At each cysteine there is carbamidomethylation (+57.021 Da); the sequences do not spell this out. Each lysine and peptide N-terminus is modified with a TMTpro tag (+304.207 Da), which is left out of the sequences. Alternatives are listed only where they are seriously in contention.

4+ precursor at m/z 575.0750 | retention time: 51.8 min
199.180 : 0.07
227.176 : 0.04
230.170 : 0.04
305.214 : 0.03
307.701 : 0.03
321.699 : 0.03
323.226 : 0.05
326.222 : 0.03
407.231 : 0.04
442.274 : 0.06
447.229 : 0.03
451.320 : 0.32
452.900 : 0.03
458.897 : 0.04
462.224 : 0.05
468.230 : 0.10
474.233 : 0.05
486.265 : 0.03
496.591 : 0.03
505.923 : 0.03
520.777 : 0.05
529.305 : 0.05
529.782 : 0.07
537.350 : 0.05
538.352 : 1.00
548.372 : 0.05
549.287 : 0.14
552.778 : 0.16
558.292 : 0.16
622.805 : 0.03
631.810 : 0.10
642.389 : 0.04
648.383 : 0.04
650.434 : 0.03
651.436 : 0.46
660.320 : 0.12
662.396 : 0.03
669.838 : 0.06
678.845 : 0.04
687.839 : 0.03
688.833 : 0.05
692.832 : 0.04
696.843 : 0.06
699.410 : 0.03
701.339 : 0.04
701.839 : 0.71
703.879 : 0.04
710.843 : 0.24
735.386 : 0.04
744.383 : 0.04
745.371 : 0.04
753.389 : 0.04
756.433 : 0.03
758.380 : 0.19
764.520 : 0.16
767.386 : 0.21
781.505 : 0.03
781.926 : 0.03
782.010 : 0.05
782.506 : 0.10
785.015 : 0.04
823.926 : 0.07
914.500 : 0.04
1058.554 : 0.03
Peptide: HSLGGGTGSGM(ox)GTLLISK
Match confidence: 99%
Intensity explained: 74% | Backbone bonds with an ion: 17 of 17 | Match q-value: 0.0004 | Cleavage: one end was not made by the enzyme | Order not shown by the fragments: none
Ions assigned: 199.18 int LL-CO; 227.18 int LL; 305.21 intact tag; 321.70 b3^2+; 326.22 y3^2+; 407.23 b6^2+; 442.27 b1; 451.32 y1; 486.27 b8^2+; 520.78 b9-H2O^2+; 529.31 b2; 529.78 b9^2+; 538.35 y2; 549.29 b10-H2O^2+; 558.29 b10^2+; 622.81 b11-H2O^2+; 631.81 b11^2+; 642.39 b3; 651.44 y3; 660.32 b12^2+; 699.41 b4; 701.84 b13-H2O^2+; 710.84 b13^2+; 756.43 b5; 758.38 b14-H2O^2+; 764.52 y4; 767.39 b14^2+; 823.93 b15^2+; 914.50 b7; 1058.55 b9

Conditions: Taxon: Mus musculus. Sample conditions: extract: streptavidin-enriched biotinylated proteins; fraction: fraction 11. Cleaved with trypsin. The experiment used HCD for fragmentation.